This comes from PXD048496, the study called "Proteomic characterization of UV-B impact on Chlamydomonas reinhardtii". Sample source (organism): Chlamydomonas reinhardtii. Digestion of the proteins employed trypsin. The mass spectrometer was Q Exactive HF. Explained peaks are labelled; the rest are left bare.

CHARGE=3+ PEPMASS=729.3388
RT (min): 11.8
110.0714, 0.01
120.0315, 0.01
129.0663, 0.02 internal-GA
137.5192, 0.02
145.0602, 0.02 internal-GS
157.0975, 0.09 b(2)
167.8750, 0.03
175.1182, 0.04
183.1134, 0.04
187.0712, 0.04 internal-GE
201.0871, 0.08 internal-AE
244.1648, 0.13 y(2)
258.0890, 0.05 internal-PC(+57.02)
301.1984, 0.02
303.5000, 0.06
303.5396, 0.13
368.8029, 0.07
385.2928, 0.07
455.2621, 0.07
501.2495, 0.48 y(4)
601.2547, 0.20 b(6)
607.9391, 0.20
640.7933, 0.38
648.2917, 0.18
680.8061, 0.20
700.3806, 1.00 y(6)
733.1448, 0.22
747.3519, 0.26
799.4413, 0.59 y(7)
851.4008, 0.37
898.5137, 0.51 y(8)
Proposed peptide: VGAEEDGSGEGDGQVVAKPC(+57.02)PK
Chance of being right: 90%
Precursor mass error: -0.5 ppm
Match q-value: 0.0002
Protein's organism: Chlamydomonas reinhardtii
Measured neutral mass: 2184.995 Da